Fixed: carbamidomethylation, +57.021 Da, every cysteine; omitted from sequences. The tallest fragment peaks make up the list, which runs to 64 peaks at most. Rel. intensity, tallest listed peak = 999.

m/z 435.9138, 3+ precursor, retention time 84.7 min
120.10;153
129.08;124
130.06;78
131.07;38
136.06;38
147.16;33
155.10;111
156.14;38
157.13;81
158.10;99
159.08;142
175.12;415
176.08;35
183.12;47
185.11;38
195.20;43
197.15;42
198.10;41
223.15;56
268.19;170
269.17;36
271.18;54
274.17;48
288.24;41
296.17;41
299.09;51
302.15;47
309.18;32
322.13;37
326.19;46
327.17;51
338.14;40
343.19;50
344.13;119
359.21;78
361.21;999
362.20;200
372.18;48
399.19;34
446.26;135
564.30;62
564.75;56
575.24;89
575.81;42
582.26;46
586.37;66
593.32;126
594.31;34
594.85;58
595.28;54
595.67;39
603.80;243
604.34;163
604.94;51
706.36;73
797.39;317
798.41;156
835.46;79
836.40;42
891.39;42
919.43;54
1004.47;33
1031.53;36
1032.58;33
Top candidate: VGTGRELFSALR (very strong, 99%)
Molecular formula: C57H96N18O17 | Bonds covered: 9 of 11 | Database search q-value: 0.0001 | Source protein: Phosphogluconate dehydratase (edd, P0ADF7) | Precursor neutral mass: 1304.720 Da | Residues whose order the peaks leave open: T3-R5
Labelled peaks: {"120.10": "imm. F", "129.08": "a(2)", "157.13": "b(2)", "158.10": "y(1)-NH3 or b(4)++", "175.12": "y(1)", "271.18": "y(2)-NH3", "288.24": "y(2)", "359.21": "y(3)", "446.26": "y(4)", "575.24": "y(10)++ or y(5)-H2O", "582.26": "b(6)-H2O", "593.32": "y(5)", "594.31": "y(5) isotope", "603.80": "y(11)++", "706.36": "y(6)", "835.46": "y(7)", "836.40": "y(7) isotope", "1031.53": "y(9)-NH3"}

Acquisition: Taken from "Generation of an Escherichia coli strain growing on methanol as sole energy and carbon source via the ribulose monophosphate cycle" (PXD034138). The sample derives from Escherichia coli. Sample conditions: material: cells. The digestion used trypsin. Analysis was carried out on Orbitrap Fusion Lumos. Fragments were measured at unit resolution, so match them within 0.5 m/z.